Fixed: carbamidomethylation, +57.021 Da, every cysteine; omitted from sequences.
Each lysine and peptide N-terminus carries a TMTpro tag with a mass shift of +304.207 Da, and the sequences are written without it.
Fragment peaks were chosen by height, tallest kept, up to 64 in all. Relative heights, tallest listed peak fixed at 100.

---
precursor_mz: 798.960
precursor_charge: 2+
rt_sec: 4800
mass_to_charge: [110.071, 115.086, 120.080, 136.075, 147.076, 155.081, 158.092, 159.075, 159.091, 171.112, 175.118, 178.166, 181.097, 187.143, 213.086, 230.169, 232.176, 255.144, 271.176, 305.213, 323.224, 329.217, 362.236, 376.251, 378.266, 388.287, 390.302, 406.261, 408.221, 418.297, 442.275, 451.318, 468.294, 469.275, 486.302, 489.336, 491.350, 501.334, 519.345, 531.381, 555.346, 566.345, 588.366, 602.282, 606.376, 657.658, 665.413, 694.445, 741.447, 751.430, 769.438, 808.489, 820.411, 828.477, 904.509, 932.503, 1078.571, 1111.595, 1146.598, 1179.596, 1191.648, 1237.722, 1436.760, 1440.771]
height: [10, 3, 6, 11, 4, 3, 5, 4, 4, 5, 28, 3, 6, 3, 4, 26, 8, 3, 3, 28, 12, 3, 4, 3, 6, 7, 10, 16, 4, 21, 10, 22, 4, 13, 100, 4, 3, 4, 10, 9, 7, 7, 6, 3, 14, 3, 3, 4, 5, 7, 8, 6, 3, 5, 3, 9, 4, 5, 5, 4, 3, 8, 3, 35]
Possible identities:
1. TLSYYVDK, secure, 99%
Modified residues: only the fixed ones | Theoretical neutral mass: 1595.9056 Da | Matched intensity: 30% | Backbone bonds with an ion: 7 of 7 | Taxon: Mus musculus | Observed mass: 1595.905 Da | Order taken from the database: none
Identified fragments:
y1+ 451.318
y2+ 566.345
y3+ 665.413
y4+ 828.477
y6+ 1078.571
y7+ 1191.648
b1+ 406.261
b2+ 519.345
b3+ 606.376
b4+ 769.438
b5+ 932.503
b7+ 1146.598
b2-H2O+ 501.334
b3-H2O+ 588.366
b4-H2O+ 751.430
a1+ 378.266
a2+ 491.350
a4+ 741.447
a5+ 904.509
Imm-Y 136.075
cleaved tag 305.213

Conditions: Sample from Mus musculus. Sample details: material: chondrocytes; extract: total protein (unenriched); fraction: 11. The sample was digested using trypsin. The instrument in this experiment was Orbitrap Fusion Lumos.